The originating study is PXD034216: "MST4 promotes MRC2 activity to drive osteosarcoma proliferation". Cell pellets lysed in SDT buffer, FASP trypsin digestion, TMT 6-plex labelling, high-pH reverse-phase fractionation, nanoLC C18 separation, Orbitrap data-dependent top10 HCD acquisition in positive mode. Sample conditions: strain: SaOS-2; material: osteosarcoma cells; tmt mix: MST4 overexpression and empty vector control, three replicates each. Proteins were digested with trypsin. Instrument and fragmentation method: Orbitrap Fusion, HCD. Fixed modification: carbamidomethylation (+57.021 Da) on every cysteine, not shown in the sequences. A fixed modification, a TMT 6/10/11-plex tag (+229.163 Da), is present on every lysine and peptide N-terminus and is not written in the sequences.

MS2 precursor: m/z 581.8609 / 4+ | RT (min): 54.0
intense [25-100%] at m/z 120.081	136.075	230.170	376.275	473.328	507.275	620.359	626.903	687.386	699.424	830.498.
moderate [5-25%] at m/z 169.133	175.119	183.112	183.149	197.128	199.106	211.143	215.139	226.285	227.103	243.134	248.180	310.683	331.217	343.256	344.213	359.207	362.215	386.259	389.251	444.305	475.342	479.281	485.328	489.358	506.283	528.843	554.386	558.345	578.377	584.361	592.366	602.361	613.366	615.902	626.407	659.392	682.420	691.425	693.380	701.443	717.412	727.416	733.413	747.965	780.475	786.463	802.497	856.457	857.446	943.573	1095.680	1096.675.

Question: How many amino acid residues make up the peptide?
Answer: 14 residues long.

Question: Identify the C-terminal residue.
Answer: Lysine [K].

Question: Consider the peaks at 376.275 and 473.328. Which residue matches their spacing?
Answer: Observed 97.053, residue mass 97.053, matched to proline (P).

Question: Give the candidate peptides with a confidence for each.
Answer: NYLPLLEPVKPEPK (99%)

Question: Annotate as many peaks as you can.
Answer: y1 (376.275); y2 (473.328); y4 (699.424); y5 2+ (528.843); y6 2+ (578.377); y7 2+ (626.903); y8 2+ (691.425); y9 2+ (747.965); b1 (344.213); b2 (507.275); b3 (620.359); b4 (717.412); b5 (830.498); b6 (943.573); y3-H2O (584.361); y8-H2O 2+ (682.420); a2 (479.281); a3 (592.366); a5 (802.497); internal-PV-CO (169.133); internal-LP-CO (183.149); internal-PV (197.128); internal-EP-CO (199.106); internal-LP (211.143); internal-LE-CO (215.139); internal-EP (227.103); internal-LE (243.134); internal-PVK (554.386); internal-PVKPE (780.475); immonium Y (136.075); tag ion (230.170)

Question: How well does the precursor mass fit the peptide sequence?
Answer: The calculated m/z is 581.8604, so the error is +0.9 ppm.